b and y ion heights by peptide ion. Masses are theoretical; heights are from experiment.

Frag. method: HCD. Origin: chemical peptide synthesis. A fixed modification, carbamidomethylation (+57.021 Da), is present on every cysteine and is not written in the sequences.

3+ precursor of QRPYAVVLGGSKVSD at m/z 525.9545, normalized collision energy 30
134.045 8 (y1),
221.077 7 (y2),
285.167 3 (b2),
308.664 6 (b5++),
358.198 21 (b6++),
381.703 11 (y8++),
407.732 16 (b7++),
431.237 1 (y9++),
448.240 4 (y4),
464.274 5 (b8++),
516.290 8 (y11++),
535.272 4 (y5),
545.283 2 (b4),
592.294 20 (y6),
616.320 36 (b5),
649.315 87 (y7),
678.393 4 (b13++),
715.389 100 (b6),
721.909 2 (b14++),
762.399 34 (y8),
814.457 79 (b7),
861.468 6 (y9),
927.541 2 (b8)

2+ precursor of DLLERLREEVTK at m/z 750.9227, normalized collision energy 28
147.113 7 (y1),
229.118 2 (b2),
248.160 3 (y2),
347.229 4 (y3),
476.271 6 (y4),
513.291 3 (b8++),
515.804 14 (y8++),
577.812 10 (b9++),
627.346 11 (b5),
636.867 4 (y10++),
677.870 13 (b11++),
693.409 100 (y11++)

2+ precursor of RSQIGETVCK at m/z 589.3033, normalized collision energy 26
147.113 30 (y1),
307.143 94 (y2),
372.199 3 (b3),
386.701 6 (b7++),
406.212 12 (y3),
436.235 2 (b8++),
485.283 9 (b4),
507.260 24 (y4),
516.251 5 (b9++),
542.305 2 (b5),
671.347 35 (b6),
693.324 9 (y6),
772.395 29 (b7),
806.408 3 (y7),
871.463 100 (b8),
1021.498 6 (y9),
1031.494 38 (b9)

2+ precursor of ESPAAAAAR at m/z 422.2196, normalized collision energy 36
175.119 83 (y1),
314.182 15 (y7++),
317.193 8 (y3),
388.230 32 (y4),
459.267 81 (y5),
530.305 100 (y6),
627.357 40 (y7),
714.389 5 (y8)

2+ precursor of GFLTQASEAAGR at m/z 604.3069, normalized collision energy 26
175.119 3 (y1),
205.097 39 (b2),
232.140 12 (y2),
303.178 11 (y3),
318.181 36 (b3),
374.215 20 (y4),
395.196 10 (y8++),
419.229 26 (b4),
445.720 25 (y9++),
502.262 15 (y10++),
503.257 16 (y5),
547.287 6 (b5),
575.796 2 (y11++),
590.289 68 (y6),
618.325 7 (b6),
661.326 100 (y7),
705.357 1 (b7),
789.385 68 (y8),
890.433 88 (y9),
905.436 1 (b9),
976.473 1 (b10),
1003.517 13 (y10)

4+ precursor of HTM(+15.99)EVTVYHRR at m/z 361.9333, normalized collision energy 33
175.119 54 (y1),
193.578 4 (b3++),
211.119 5 (y4+++),
234.643 5 (y3++),
239.114 34 (b2),
316.175 23 (y4++),
365.709 29 (y5++),
386.149 20 (b3),
416.233 100 (y6++),
465.767 5 (y7++),
468.279 7 (y3),
515.192 43 (b4),
631.342 9 (y4)

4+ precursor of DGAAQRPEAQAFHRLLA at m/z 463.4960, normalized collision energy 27
173.056 21 (b2),
203.139 4 (y2),
244.093 7 (b3),
305.195 3 (y5++),
378.729 2 (y6++),
414.248 3 (y7++),
470.265 8 (y12+++),
472.324 3 (y4),
478.277 3 (y8++),
512.951 39 (y13+++),
513.796 2 (y9++),
536.630 100 (y14+++),
560.309 47 (y15+++),
578.317 2 (y10++),
579.317 42 (y16+++),
609.383 8 (y5),
626.844 8 (y11++),
756.452 3 (y6),
768.923 2 (y13++)